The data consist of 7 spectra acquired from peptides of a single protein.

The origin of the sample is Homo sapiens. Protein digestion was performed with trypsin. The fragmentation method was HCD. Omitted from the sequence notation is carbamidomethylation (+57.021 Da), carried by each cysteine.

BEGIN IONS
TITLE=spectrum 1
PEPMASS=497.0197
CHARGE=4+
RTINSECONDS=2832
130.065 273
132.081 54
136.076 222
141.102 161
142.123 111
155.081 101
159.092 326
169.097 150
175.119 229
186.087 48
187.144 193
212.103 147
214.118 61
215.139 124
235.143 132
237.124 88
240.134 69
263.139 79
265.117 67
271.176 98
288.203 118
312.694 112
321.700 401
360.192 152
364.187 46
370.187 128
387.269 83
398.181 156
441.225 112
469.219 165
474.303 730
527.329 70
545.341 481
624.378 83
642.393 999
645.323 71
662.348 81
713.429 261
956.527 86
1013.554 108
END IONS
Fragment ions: [(175.119, "y1"), (288.203, "y2"), (387.269, "y3"), (474.303, "y4"), (545.341, "y5"), (642.393, "y6"), (321.700, "y6^2+"), (713.429, "y7"), (956.527, "y9"), (1013.554, "y10"), (215.139, "b2"), (662.348, "b6"), (271.176, "y2-NH3"), (527.329, "y5-H2O"), (624.378, "y6-H2O"), (312.694, "y6-H2O^2+"), (360.192, "b3-H2O"), (645.323, "b6-NH3"), (187.144, "a2"), (141.102, "int AP-CO"), (155.081, "int PG"), (169.097, "int AP"), (186.087, "int AN"), (212.103, "int NP"), (214.118, "int NV"), (235.143, "int YV-CO"), (237.124, "int TY-CO"), (240.134, "int APA"), (263.139, "int YV"), (265.117, "int TY"), (364.187, "int TYV"), (398.181, "int PGGW"), (469.219, "int PGGWA"), (136.076, "imm. Y"), (159.092, "imm. W")]
Rank 1: ITYVANVNPGGWAPASVLR - almost certain

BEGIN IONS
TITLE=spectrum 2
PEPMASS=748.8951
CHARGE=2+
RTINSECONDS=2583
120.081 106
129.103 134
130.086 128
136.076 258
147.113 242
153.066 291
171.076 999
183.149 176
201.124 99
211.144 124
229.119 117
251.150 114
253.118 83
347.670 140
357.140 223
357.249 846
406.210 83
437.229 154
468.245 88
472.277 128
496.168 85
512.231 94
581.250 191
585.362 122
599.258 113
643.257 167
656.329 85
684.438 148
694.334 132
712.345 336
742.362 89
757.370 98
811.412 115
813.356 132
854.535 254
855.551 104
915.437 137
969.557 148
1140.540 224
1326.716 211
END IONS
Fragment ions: [(147.113, "y1"), (357.249, "y3"), (472.277, "y4"), (585.362, "y5"), (854.535, "y8"), (643.257, "b5"), (813.356, "b7"), (1140.540, "b10"), (129.103, "y1-H2O"), (130.086, "y1-NH3"), (253.118, "b2-H2O")]
Rank 1: (+42.01)-EVEENGIVLDPLK - almost certain

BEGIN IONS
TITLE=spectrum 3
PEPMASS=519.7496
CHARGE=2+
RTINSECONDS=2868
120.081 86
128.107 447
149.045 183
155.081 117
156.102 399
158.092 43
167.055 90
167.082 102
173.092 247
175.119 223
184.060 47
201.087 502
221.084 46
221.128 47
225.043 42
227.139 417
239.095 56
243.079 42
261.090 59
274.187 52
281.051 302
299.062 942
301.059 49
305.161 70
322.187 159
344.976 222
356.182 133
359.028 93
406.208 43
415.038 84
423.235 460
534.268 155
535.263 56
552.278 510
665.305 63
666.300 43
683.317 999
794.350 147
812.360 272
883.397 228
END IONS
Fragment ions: [(175.119, "y1"), (322.187, "y2"), (423.235, "y3"), (552.278, "y4"), (683.317, "y5"), (812.360, "y6"), (883.397, "y7"), (156.102, "b1"), (227.139, "b2"), (356.182, "b3"), (158.092, "y1-NH3"), (305.161, "y2-NH3"), (406.208, "y3-NH3"), (534.268, "y4-H2O"), (665.305, "y5-H2O"), (794.350, "y6-H2O"), (128.107, "a1"), (173.092, "int AE-CO"), (201.087, "int AE"), (243.079, "int EM-H2O"), (261.090, "int EM"), (120.081, "imm. F")]
Rank 1: (+42.01)-LAEMETFR - almost certain

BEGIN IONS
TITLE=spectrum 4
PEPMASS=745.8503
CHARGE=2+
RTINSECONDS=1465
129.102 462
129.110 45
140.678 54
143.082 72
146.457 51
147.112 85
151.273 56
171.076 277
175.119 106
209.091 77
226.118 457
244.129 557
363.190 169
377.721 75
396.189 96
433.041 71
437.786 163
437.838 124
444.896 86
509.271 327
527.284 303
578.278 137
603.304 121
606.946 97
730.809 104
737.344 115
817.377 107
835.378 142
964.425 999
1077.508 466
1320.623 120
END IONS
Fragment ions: [(147.112, "y1"), (363.190, "y3"), (578.278, "y5"), (835.378, "y7"), (964.425, "y8"), (1077.508, "y9"), (603.304, "y10^2+"), (1320.623, "y11"), (171.076, "b1"), (527.284, "b4"), (129.102, "y1-H2O"), (817.377, "y7-H2O"), (396.189, "b3-H2O"), (509.271, "b4-H2O"), (143.082, "a1"), (737.344, "precursor-NH3^2+"), (244.129, "int DK")]
Rank 1: (+42.01)-QDKIEEQSQSEK - almost certain

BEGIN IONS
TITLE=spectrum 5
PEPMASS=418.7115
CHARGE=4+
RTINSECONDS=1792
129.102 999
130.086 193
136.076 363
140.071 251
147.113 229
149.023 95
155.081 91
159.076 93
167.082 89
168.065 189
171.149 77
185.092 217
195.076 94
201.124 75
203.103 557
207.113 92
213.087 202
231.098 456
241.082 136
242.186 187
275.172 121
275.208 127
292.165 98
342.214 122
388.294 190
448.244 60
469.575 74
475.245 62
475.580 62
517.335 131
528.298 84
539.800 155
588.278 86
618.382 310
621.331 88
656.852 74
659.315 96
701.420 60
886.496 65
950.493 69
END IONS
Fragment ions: [(147.113, "y1"), (275.208, "y2"), (388.294, "y3"), (517.335, "y4"), (618.382, "y5"), (950.493, "y8"), (539.800, "y9^2+"), (621.331, "y10^2+"), (656.852, "y11^2+"), (231.098, "b2"), (129.102, "y1-H2O"), (130.086, "y1-NH3"), (701.420, "y6-CH4SO"), (886.496, "y8-CH4SO"), (213.087, "b2-H2O"), (203.103, "a2"), (242.186, "int LK"), (292.165, "int YK"), (136.076, "imm. Y")]
Rank 1: TEEAYKNAM(+15.99)TELKK - almost certain

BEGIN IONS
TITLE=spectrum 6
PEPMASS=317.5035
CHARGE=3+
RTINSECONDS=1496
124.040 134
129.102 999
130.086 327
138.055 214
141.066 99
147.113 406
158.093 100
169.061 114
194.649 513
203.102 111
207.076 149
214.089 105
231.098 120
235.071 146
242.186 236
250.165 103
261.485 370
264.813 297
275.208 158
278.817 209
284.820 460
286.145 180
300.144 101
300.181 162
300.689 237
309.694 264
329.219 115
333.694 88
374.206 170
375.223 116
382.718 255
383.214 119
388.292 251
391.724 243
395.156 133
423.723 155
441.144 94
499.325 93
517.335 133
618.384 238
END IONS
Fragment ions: [(147.113, "y1"), (275.208, "y2"), (388.292, "y3"), (194.649, "y3^2+"), (517.335, "y4"), (618.384, "y5"), (309.694, "y5^2+"), (383.214, "y6^2+"), (129.102, "y1-H2O"), (130.086, "y1-NH3"), (499.325, "y4-H2O"), (250.165, "y4-H2O^2+"), (300.689, "y5-H2O^2+"), (374.206, "y6-H2O^2+"), (169.061, "b2-NH3"), (158.093, "a2")]
Rank 1: NAM(+15.99)TELKK - almost certain

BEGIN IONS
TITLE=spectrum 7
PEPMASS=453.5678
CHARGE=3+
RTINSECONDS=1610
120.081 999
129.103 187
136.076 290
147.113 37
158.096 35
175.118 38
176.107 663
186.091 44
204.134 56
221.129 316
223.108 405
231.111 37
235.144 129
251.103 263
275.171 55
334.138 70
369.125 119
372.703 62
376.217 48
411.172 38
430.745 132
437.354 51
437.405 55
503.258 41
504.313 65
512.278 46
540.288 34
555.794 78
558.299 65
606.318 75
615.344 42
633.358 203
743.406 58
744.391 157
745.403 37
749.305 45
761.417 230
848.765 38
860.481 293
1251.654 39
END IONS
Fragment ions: [(147.113, "y1"), (204.134, "y2"), (275.171, "y3"), (376.217, "y4"), (504.313, "y5"), (633.358, "y6"), (761.417, "y7"), (860.481, "y8"), (430.745, "y8^2+"), (512.278, "y9^2+"), (555.794, "y10^2+"), (606.318, "y11^2+"), (129.103, "y1-H2O"), (615.344, "y6-H2O"), (743.406, "y7-H2O"), (744.391, "y7-NH3"), (372.703, "y7-NH3^2+"), (231.111, "b2-H2O"), (221.129, "a2"), (223.108, "int SY-CO"), (251.103, "int SY"), (120.081, "imm. F"), (136.076, "imm. Y")]
Rank 1: FTSYVQEKTAGK - almost certain

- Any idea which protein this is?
  Ceramide transfer protein (CERT1, Q9Y5P4).

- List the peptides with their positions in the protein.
  LAEMETFR (161-168), TEEAYKNAMTELKK (287-300), NAMTELKK (293-300), QDKIEEQSQSEK (333-344), EVEENGIVLDPLK (433-445), ITYVANVNPGGWAPASVLR (577-595), FTSYVQEKTAGK (609-620).

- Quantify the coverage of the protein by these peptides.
  Coverage = 78/624 residues = 12%.